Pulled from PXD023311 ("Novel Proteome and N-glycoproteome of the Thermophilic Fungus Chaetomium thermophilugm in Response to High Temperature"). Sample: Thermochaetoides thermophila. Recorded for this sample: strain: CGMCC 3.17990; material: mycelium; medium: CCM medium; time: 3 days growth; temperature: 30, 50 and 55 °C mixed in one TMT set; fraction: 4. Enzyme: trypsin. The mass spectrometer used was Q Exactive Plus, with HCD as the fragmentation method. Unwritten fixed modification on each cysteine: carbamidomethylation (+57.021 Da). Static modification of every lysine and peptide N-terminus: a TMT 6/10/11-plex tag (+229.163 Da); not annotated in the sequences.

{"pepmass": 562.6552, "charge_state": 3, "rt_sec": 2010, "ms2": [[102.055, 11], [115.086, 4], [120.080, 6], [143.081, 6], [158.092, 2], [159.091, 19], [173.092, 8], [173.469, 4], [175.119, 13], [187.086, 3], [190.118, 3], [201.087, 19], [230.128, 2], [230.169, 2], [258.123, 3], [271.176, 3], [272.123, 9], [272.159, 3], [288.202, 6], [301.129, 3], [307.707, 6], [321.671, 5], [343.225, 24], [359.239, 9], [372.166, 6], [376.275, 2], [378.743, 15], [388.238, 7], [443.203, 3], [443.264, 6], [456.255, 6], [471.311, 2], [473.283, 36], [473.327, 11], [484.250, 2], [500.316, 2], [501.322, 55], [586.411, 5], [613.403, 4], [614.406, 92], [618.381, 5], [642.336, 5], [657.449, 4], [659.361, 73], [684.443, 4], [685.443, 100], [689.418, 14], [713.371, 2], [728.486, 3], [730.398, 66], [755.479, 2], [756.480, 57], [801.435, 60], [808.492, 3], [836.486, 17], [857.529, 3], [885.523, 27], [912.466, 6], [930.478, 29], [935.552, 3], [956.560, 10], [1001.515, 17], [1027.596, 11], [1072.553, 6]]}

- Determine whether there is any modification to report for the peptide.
  The answer is no.

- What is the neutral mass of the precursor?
  1684.944 Da; that is (m/z − 1.00728) times 3.

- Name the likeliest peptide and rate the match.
  TGILAAEAAWNALR (confidence 99%)

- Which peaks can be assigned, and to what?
  102.055 -> Imm-E, 115.086 -> internal AA-CO, 143.081 -> internal AA, 158.092 -> y1-NH3, 159.091 -> Imm-W, 173.092 -> internal AE-CO, 175.119 -> y1, 201.087 -> internal AE, 230.128 -> internal AW-CO, 230.169 -> tag ion, 258.123 -> internal AW, 271.176 -> y2-NH3, 272.123 -> internal AAE, 288.202 -> y2, 301.129 -> internal WN, 321.671 -> y5-NH3++, 359.239 -> y3, 372.166 -> internal AWN, 388.238 -> b2, 443.203 -> internal AAWN, 456.255 -> y4-NH3, 473.283 -> y4, 473.327 -> a3, 501.322 -> b3, 586.411 -> a4, 614.406 -> b4, 642.336 -> y5-NH3, 657.449 -> a5, 659.361 -> y5, 685.443 -> b5, 713.371 -> y6-NH3, 728.486 -> a6, 730.398 -> y6, 756.480 -> b6, 801.435 -> y7, 857.529 -> a7, 885.523 -> b7, 912.466 -> y8-H2O, 930.478 -> y8, 956.560 -> b8, 1001.515 -> y9, 1027.596 -> b9, 1072.553 -> y10

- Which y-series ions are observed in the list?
  y1, y2, y3, y4, y5, y6, y7, y8, y9 and y10.

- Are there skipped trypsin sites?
  No missed sites.

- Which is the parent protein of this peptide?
  Electron transfer flavoprotein-ubiquinone oxidoreductase (CTHT_0042730, G0SAL7, Chaetomium thermophilum), residues 434 to 447.